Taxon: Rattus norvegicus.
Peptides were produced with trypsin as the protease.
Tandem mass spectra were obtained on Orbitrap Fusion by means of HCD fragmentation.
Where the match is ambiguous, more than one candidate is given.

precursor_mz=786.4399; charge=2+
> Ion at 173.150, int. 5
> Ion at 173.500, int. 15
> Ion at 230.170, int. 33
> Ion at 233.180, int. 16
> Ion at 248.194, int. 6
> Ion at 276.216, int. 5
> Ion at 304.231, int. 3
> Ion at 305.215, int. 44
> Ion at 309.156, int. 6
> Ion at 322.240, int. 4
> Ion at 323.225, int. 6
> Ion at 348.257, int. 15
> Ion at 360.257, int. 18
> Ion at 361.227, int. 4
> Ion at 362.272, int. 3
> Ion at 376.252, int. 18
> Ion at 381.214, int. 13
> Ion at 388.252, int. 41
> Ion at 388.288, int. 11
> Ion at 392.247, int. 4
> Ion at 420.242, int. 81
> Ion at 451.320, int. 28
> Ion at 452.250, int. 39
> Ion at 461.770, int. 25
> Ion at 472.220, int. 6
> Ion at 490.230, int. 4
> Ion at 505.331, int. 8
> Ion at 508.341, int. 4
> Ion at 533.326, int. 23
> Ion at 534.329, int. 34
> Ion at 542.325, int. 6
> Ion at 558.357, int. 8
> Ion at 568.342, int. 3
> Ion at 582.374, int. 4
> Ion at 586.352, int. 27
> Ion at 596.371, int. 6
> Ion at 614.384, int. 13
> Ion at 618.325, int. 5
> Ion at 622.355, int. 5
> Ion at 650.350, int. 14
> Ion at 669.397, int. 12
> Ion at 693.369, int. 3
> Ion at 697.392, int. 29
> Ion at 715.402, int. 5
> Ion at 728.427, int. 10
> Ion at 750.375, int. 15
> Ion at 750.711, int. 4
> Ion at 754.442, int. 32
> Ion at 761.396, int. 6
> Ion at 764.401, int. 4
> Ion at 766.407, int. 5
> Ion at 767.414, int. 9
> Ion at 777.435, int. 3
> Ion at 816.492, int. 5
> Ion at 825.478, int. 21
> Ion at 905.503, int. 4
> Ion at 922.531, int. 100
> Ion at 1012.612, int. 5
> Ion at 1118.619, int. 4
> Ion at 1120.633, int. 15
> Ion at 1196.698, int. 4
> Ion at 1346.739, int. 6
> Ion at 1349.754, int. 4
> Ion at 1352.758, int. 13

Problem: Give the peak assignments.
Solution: 451.32 = y1 +K(+304.21) | 614.38 = y2 +Y | 728.43 = y3 +N | 825.48 = y4 +P | 922.53 = y5 +P | 461.77 = y5^2+ | 1120.63 = y7 +PT | 452.25 = b1 +(+304.21)-M(+15.99) | 650.35 = b3 +PT | 596.37 = y2-18 | 905.50 = y5-17 | 586.35 = b3-64 | 622.36 = a3 | 754.44 = p-64^2+ | 777.44 = p-18^2+ | 309.16 = PPN internal | 472.22 = PPNY internal | 305.22 = tag ion

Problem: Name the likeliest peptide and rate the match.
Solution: (+304.21)-M(+15.99)PTPPNYK(+304.21)
Est. probability: 99%

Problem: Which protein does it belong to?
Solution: Transketolase (Tkt, P50137), residues 303 to 310.